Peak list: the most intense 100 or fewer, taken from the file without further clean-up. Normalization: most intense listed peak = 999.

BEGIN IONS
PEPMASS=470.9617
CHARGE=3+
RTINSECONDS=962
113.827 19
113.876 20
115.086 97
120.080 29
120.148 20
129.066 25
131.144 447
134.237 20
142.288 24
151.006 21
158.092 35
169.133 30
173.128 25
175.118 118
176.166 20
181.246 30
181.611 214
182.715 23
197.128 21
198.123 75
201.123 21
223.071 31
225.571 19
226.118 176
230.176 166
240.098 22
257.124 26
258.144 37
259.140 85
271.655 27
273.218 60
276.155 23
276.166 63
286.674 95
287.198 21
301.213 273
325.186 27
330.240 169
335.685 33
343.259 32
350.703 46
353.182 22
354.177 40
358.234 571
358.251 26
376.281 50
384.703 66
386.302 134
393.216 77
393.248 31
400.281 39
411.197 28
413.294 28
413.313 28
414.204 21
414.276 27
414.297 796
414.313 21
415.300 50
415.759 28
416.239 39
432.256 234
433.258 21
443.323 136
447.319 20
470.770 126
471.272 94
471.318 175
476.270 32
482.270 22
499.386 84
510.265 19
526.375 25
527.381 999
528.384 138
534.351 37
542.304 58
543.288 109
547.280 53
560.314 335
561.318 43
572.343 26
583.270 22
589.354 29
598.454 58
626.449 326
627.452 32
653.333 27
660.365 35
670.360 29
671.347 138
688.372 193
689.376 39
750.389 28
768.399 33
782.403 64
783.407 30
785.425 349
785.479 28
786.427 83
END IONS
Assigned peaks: 175.118 y1; 276.166 y2; 432.256 y4; 560.314 y5; 688.372 y6; 785.425 y7; 393.216 y7++; 626.449 b4; 158.092 y1-NH3; 259.140 y2-NH3; 542.304 y5-H2O; 543.288 y5-NH3; 271.655 y5-H2O++; 670.360 y6-H2O; 671.347 y6-NH3; 335.685 y6-H2O++; 768.399 y7-NH3; 384.703 y7-NH3++; 169.133 internal VP-CO; 173.128 internal VT-CO; 197.128 internal VP; 198.123 internal PQ-CO; 201.123 internal VT; 226.118 internal PQ; 257.124 internal QQ; 258.144 internal GVT; 325.186 internal VPQ; 354.177 internal PQQ; 411.197 internal PQQG; 510.265 internal PQQGV; 131.144 reporter; 433.258 y4 M+1; 561.318 y5 M+1; 627.452 b4 M+1; 689.376 y6 M+1; 786.427 y7 M+1
Sequence: (tmt)-AILVPQQGVTR
How sure: near certain
Competing matches: none in contention
Formula: C60[13C]4H112N17[15N]O17
Monoisotopic mass: 1409.8557 Da
Mass error: +5.3 ppm
Share of listed intensity explained: 38%
Bonds covered: 6 of 10
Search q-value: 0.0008
Protein's organism: Escherichia coli
Measured neutral mass: 1409.863 Da

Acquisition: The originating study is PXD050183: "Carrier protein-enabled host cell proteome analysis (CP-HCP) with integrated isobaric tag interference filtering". The sample was taken from Escherichia coli. Recorded for this sample: strain: DH5-alpha; material: cell lysate digest; medium: LB broth. Cleavage enzyme: trypsin. Mass spectrometer Orbitrap Fusion, fragmentation HCD.